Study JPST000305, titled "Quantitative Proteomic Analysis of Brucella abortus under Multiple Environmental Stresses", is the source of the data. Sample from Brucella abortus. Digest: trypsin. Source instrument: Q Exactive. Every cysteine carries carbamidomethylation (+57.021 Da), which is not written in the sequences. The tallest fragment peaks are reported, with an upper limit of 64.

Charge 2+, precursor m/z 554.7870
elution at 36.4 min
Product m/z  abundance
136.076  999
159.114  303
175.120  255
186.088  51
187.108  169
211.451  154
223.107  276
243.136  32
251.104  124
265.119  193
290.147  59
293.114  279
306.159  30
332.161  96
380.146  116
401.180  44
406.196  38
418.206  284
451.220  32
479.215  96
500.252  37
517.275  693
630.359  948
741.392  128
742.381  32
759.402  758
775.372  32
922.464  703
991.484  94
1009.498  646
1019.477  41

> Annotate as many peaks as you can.
136.076 (imm. Y), 159.114 (a2), 175.120 (y1), 187.108 (b2), 223.107 (internal SY-CO), 243.136 (internal EI), 251.104 (internal SY), 265.119 (internal YE-CO), 290.147 (y2), 293.114 (internal YE), 332.161 (b3-H2O), 380.146 (internal SYE), 401.180 (y3-NH3), 406.196 (internal YEI), 418.206 (y3), 451.220 (a4), 479.215 (b4), 500.252 (y4-NH3), 517.275 (y4), 630.359 (y5), 741.392 (y6-H2O), 742.381 (y6-NH3), 759.402 (y6), 922.464 (y7), 991.484 (y8-H2O), 1009.498 (y8)

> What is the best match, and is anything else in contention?
1. VSYEIVQDR, confident, 99%

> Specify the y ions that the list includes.
y1, y2, y3, y4, y5, y6, y7 and y8.

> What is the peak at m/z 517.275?
At m/z 517.275 the ion is y4, which denotes the last 4 residues (VQDR), charge 1+.

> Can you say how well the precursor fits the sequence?
Calculated m/z 554.7853 implies an error of +3.1 ppm.

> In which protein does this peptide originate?
Cold-shock family protein (BruAb1_1486, Q57C20), residues 48 to 56.